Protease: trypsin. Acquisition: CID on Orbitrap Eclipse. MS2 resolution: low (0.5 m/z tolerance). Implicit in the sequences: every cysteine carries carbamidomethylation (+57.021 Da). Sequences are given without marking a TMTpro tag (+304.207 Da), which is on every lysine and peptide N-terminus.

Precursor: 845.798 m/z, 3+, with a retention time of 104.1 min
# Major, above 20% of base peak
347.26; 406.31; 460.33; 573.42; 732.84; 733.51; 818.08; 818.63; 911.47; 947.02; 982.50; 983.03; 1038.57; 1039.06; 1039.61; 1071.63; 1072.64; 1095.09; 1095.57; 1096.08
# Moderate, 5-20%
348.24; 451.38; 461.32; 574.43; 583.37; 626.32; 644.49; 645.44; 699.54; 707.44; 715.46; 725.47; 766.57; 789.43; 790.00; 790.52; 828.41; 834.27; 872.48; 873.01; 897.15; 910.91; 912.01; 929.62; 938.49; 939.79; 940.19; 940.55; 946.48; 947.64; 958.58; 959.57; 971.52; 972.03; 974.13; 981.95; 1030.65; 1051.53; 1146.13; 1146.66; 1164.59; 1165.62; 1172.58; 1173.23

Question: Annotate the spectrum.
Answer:
| m/z | ion |
|---|---|
| 1095.57 | b19 2+ |
| 982.50 | b17 2+ |
| 347.26 | y3 |
| 732.84 | b12 2+ |
| 460.33 | y4 |
| 1038.57 | b18 2+ |
| 1071.63 | y10 |
| 406.31 | b1 |
| 573.42 | y5 |
| 1146.66 | b9-H2O |
| 958.58 | y9 |
| 644.49 | y6 |
| 910.91 | b15 2+ |
| 715.46 | y7 |
| 946.48 | b16 2+ |
| 461.32 | y4 isotope |
| 574.43 | y5 isotope |
| 645.44 | y6 isotope |
| 789.43 | b13 2+ |
| 707.44 | b4 |
| 1051.53 | b8 |
| 1164.59 | b9 |

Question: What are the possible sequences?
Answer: TPGFTGADLSNVLNEAALLTAR (secure, 99%)

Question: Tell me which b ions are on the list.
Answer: b1, b4, b8, b9, b12, b13, b15, b16, b17, b18 and b19.

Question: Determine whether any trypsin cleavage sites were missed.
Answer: None were missed.

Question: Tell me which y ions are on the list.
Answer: y3, y4, y5, y6, y7, y9 and y10.